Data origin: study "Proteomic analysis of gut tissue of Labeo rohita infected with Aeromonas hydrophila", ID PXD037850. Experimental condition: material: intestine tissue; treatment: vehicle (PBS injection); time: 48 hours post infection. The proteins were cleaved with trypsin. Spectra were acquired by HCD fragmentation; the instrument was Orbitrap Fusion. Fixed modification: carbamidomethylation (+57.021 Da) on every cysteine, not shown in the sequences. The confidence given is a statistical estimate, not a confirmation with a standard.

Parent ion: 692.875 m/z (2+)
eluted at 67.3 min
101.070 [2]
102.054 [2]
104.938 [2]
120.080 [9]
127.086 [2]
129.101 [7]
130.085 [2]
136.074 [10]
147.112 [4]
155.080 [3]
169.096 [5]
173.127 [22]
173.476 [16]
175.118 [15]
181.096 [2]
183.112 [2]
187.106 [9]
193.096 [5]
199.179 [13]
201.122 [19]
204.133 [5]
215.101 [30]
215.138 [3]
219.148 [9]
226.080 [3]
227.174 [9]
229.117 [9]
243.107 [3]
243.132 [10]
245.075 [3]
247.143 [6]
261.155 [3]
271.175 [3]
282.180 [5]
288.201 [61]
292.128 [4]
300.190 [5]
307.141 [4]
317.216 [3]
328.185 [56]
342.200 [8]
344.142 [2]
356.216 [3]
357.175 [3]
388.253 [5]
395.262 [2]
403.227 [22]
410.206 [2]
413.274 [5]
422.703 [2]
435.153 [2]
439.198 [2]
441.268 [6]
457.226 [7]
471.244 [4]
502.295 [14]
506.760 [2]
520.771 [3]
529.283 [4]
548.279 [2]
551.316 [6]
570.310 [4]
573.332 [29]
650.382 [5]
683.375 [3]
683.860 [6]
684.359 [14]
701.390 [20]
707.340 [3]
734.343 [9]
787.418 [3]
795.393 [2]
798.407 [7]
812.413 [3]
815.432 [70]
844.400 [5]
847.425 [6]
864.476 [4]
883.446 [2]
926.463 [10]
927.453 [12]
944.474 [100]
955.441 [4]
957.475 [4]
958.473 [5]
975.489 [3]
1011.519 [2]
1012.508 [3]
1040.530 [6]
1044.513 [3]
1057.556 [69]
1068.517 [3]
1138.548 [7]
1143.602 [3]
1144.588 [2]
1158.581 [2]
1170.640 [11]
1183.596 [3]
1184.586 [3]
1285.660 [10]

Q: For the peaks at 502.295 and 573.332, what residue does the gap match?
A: The interval measures 71.037 and matches alanine (A), residue mass 71.037.

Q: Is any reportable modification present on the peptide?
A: No, none.

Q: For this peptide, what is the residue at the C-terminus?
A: Arginine, R.

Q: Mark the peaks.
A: Imm-Q = 101.07; Imm-E = 102.05; y1 = 175.12; a2 = 187.11; internal-IL-CO = 199.18; internal-DI-CO = 201.12; b2 = 215.10; internal-LE-CO = 215.14; internal-IL = 227.17; internal-DI = 229.12; internal-NQ = 243.11; internal-LE = 243.13; y2-NH3 = 271.18; y2 = 288.20; a3 = 300.19; b3 = 328.19; internal-DIL = 342.20; internal-ILE = 356.22; internal-LEN = 357.18; y3 = 403.23; a4 = 413.27; b4 = 441.27; internal-DILE = 471.24; y4 = 502.30; y9-NH3++ = 520.77; y9++ = 529.28; b5 = 570.31; y5 = 573.33; y6-H2O = 683.38; p-H2O++ = 683.86; y6 = 701.39; y7-NH3 = 798.41; b7 = 812.41; y7 = 815.43; b8 = 883.45; y8-H2O = 926.46; y8-NH3 = 927.45; y8 = 944.47; y9-NH3 = 1040.53; y9 = 1057.56; y10 = 1170.64; y11 = 1285.66

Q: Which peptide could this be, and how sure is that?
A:
- VDILENQAVDLR	99%
Likely interfering peptide: VFYQIGETWNK/2 at m/z 692.85, with y1 = 147.11; b2 = 247.14; y2 = 261.16; b3 = 410.21; y4 = 548.28; y6 = 734.34; y7 = 847.43; y8 = 975.49; y9 = 1138.55